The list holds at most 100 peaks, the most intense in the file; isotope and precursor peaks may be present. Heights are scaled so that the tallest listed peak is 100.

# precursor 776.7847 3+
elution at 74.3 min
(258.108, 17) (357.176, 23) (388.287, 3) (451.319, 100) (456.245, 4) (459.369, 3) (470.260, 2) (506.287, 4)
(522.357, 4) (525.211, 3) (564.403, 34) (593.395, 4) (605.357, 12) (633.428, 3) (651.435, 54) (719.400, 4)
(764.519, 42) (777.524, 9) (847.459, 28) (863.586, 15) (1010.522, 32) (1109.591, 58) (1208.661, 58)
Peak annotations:
ion	m/z
y(1) +K(tmtpro)	451.319
y(2) +I	564.403
y(3) +S	651.435
y(4) +L	764.519
y(5) +V	863.586
b(3) +(tmtpro)-SGG	506.287
b(4) +V	605.357
b(5) +N	719.400
b(6) +Q	847.459
b(7) +Y	1010.522
b(8) +V	1109.591
b(9) +V	1208.661
y(3)-H2O	633.428
internal-QE	258.108
internal-VQE	357.176
internal-VVQE	456.245
internal-QEVL	470.260
Peptide candidates: {"(tmtpro)-SGGVNQYVVQEVLSIK(tmtpro)": "99%"}
Formula: C92[13C]14H176N22[15N]4O31 | Monoisotopic mass: 2327.3346 Da | Error: -1.0 ppm | Share of listed intensity explained: 95% | Backbone bonds with an ion: 12 of 15 | From protein: Condensin complex subunit 1 (NCAPD2, Q15021) | Species: Homo sapiens | Observed mass: 2327.332 Da

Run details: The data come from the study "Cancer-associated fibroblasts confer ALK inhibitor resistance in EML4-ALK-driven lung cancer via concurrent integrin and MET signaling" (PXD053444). The sample under study is from Homo sapiens. For digestion, trypsin was used. Source instrument: Q Exactive.